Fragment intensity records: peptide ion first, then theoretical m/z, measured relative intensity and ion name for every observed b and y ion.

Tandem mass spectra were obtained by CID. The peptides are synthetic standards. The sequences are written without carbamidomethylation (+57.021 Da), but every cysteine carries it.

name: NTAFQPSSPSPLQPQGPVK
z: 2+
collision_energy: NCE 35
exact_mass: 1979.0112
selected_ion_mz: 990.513
mz: [287.135, 343.234, 400.255, 434.203, 482.285, 528.314, 562.262, 574.327, 625.367, 659.315, 661.359, 709.886, 746.347, 753.425, 773.915, 833.379, 847.449, 866.509, 882.968, 930.432, 933.491, 963.562, 1017.464, 1050.594, 1114.516, 1147.647, 1227.600, 1234.679, 1321.711, 1355.659, 1418.764, 1452.712, 1546.822, 1580.770, 1637.792, 1693.891, 1734.845, 1833.913]
relInt: [2, 2, 5, 7, 1, 2, 16, 1, 71, 1, 1, 6, 4, 5, 12, 10, 13, 1, 4, 1, 3, 16, 3, 2, 1, 42, 4, 11, 5, 37, 100, 1, 6, 2, 1, 1, 1, 1]
ion: ["b3", "y3", "y4", "b4", "y9 2+", "y5", "b5", "y11 2+", "y6", "b6", "y13 2+", "y14 2+", "b7", "y7", "y15 2+", "b8", "y16 2+", "y8", "y17 2+", "b9", "y18 2+", "y9", "b10", "y10", "b11", "y11", "b12", "y12", "y13", "b13", "y14", "b14", "y15", "b15", "b16", "y16", "b17", "b18"]

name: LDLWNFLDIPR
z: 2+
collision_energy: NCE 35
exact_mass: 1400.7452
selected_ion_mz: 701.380
mz: [229.118, 272.172, 307.187, 342.202, 385.256, 500.283, 528.282, 530.782, 587.324, 613.367, 642.325, 760.435, 789.393, 874.478, 902.477, 1017.504, 1060.557, 1130.588, 1173.641, 1227.641, 1288.668]
relInt: [3, 83, 1, 13, 50, 77, 31, 6, 50, 63, 17, 48, 19, 100, 12, 45, 41, 69, 7, 3, 1]
ion: ["b2", "y2", "y5 2+", "b3", "y3", "y4", "b4", "y8 2+", "y9 2+", "y5", "b5", "y6", "b6", "y7", "b7", "b8", "y8", "b9", "y9", "b10", "y10"]

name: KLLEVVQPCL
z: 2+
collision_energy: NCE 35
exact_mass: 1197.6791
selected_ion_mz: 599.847
mz: [242.186, 292.133, 292.194, 355.270, 389.185, 405.758, 454.284, 484.313, 517.244, 534.299, 583.381, 616.312, 682.450, 715.381, 810.508, 844.423, 907.561, 957.507, 1067.592, 1070.591]
relInt: [1, 7, 7, 3, 95, 1, 1, 10, 27, 16, 15, 6, 40, 7, 100, 3, 2, 1, 1, 1]
ion: ["b2", "y2", "b5 2+", "b3", "y3", "b7 2+", "b8 2+", "b4", "y4", "b9 2+", "b5", "y5", "b6", "y6", "b7", "y7", "b8", "y8", "b9", "y9"]

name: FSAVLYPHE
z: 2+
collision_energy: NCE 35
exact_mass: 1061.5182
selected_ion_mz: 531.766
mz: [235.108, 273.121, 285.119, 306.145, 329.663, 379.198, 382.172, 405.213, 414.716, 458.232, 458.240, 518.297, 545.235, 658.320, 681.361, 757.388, 778.413, 828.425, 915.457, 915.472]
relInt: [17, 1, 27, 13, 1, 1, 34, 35, 5, 4, 4, 49, 93, 100, 16, 27, 1, 41, 6, 6]
ion: ["b2", "y4 2+", "y2", "b3", "y5 2+", "y6 2+", "y3", "b4", "y7 2+", "y8 2+", "b8 2+", "b5", "y4", "y5", "b6", "y6", "b7", "y7", "y8", "b8"]

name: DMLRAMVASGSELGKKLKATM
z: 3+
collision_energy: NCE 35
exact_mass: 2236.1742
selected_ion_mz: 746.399
mz: [247.075, 251.106, 282.165, 294.152, 322.143, 346.212, 359.672, 360.159, 409.207, 410.260, 438.770, 444.725, 450.238, 488.241, 495.312, 516.260, 516.752, 559.834, 560.268, 563.322, 587.297, 603.350, 624.789, 631.860, 675.376, 681.331, 691.417, 709.842, 710.895, 718.337, 760.429, 773.889, 817.406, 819.512, 825.950, 837.937, 861.468, 876.534, 888.443, 894.479, 939.519, 958.526, 975.475, 989.618, 994.045, 996.061, 1032.496, 1044.569, 1061.581, 1118.660, 1119.529, 1205.692, 1248.571, 1262.714, 1349.746, 1361.655, 1418.677, 1420.783, 1546.772, 1674.867, 1787.951]
relInt: [3, 10, 1, 1, 6, 2, 2, 2, 6, 5, 17, 7, 22, 5, 32, 13, 13, 5, 10, 20, 11, 11, 15, 12, 22, 12, 79, 22, 14, 62, 6, 9, 59, 25, 6, 55, 22, 85, 63, 85, 8, 100, 26, 28, 71, 9, 27, 23, 2, 8, 18, 3, 70, 4, 4, 18, 13, 3, 3, 1, 1]
ion: ["b2", "y2", "y5 2+", "b5 2+", "y3", "y6 2+", "b6 2+", "b3", "b7 2+", "y7 2+", "y8 2+", "b8 2+", "y4", "b9 2+", "y9 2+", "b4", "b10 2+", "y10 2+", "b11 2+", "y5", "b5", "y11 2+", "b12 2+", "y12 2+", "y13 2+", "b13 2+", "y6", "b14 2+", "y14 2+", "b6", "y15 2+", "b15 2+", "b7", "y7", "y16 2+", "b16 2+", "y17 2+", "y8", "b8", "b17 2+", "y18 2+", "b18 2+", "b9", "y9", "b19 2+", "y19 2+", "b10", "b20 2+", "y20 2+", "y10", "b11", "y11", "b12", "y12", "y13", "b13", "b14", "y14", "b15", "b16", "b17"]

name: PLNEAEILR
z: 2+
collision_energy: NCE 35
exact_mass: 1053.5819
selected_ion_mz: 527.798
mz: [175.119, 211.144, 288.203, 301.187, 325.187, 401.287, 422.730, 454.230, 479.272, 530.330, 601.367, 654.309, 730.409, 767.393, 844.452, 880.477, 957.536]
relInt: [5, 16, 9, 1, 11, 10, 2, 15, 4, 1, 32, 6, 19, 4, 100, 5, 10]
ion: ["y1", "b2", "y2", "y5 2+", "b3", "y3", "y7 2+", "b4", "y8 2+", "y4", "y5", "b6", "y6", "b7", "y7", "b8", "y8"]

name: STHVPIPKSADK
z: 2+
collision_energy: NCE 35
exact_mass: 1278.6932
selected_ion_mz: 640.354
mz: [189.087, 262.140, 318.179, 323.182, 326.146, 333.177, 420.209, 425.214, 428.250, 474.269, 477.785, 509.788, 522.267, 546.314, 548.304, 567.301, 635.351, 645.357, 732.404, 758.441, 855.493, 860.499, 947.531, 954.562, 1018.568, 1091.621, 1133.595, 1192.668]
relInt: [1, 1, 1, 1, 26, 1, 2, 36, 1, 1, 1, 1, 1, 25, 1, 3, 1, 4, 1, 1, 100, 1, 1, 8, 2, 1, 3, 1]
ion: ["b2", "y2", "b6 2+", "y6 2+", "b3", "y3", "y4", "b4", "y8 2+", "b9 2+", "y9 2+", "b10 2+", "b5", "y10 2+", "y5", "b11 2+", "b6", "y6", "b7", "y7", "y8", "b8", "b9", "y9", "b10", "y10", "b11", "y11"]